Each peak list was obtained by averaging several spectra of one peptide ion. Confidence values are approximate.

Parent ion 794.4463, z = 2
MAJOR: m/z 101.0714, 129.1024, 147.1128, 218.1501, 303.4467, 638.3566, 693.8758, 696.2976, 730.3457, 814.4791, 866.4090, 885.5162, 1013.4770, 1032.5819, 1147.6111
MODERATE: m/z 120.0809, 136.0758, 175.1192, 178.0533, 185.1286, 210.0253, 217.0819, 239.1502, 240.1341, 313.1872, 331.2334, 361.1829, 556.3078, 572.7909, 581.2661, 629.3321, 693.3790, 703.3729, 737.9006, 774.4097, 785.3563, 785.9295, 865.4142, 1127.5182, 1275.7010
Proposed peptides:
- LAQKDFAGAQNLLAK [confident, 99%]
Elemental formula: C71H118N20O21; Theoretical neutral mass: 1586.8780 Da; Cleavages seen: 11 of 14; Protein: Penicillin-binding protein activator LpoA (lpoA, P45464); Protein's organism: Escherichia coli; Order not fixed by the main ion series: G8-N11
Peaks accounted for:
y1: 147.1128
y2: 218.1501
y3: 331.2334
y8: 814.4791
y9: 885.5162
y10: 1032.5819
y11: 1147.6111
y12: 1275.7010
y12²⁺: 638.3566
y14²⁺: 737.9006
b2: 185.1286
b3: 313.1872
b5: 556.3078
b6: 703.3729
b7: 774.4097
b11²⁺: 572.7909
b12²⁺: 629.3321
y1-H2O: 129.1024
y13-H2O²⁺: 693.3790
y13-NH3²⁺: 693.8758
parent-NH3²⁺: 785.9295
imm. Q: 101.0714
imm. F: 120.0809

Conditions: In terms of species, the sample is from Escherichia coli. The peptide ions were fragmented by HCD.